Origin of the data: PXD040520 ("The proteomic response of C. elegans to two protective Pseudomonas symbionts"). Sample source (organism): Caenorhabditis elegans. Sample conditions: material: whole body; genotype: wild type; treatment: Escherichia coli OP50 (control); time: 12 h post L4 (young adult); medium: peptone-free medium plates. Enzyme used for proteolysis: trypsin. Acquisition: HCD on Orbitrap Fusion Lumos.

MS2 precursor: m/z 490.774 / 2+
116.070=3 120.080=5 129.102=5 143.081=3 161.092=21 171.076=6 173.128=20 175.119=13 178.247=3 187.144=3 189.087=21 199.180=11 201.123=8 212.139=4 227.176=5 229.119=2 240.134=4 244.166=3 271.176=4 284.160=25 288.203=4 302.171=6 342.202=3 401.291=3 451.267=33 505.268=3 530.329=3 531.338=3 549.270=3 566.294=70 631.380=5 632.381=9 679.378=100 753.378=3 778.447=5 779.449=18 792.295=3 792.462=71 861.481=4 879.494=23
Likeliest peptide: STLLDYIR [near certain]
Elemental formula: C44H73N11O14
Bonds covered: 6 of 7
Precursor neutral mass: 979.533 Da
Explained peaks:
175.12 y1
288.20 y2
451.27 y3
566.29 y4
679.38 y5
792.46 y6
189.09 b2
302.17 b3
271.18 y2-NH3
549.27 y4-NH3
171.08 b2-H2O
284.16 b3-H2O
161.09 a2
199.18 internal-LL-CO
227.18 internal-LL
229.12 internal-LD
342.20 internal-LLD
505.27 internal-LLDY
Likely interfering peptide: SLFTEILR, 2+, precursor 489.78. Ions: b2 201.12, y3 401.29, y4 530.33, y5 631.38, y6 778.45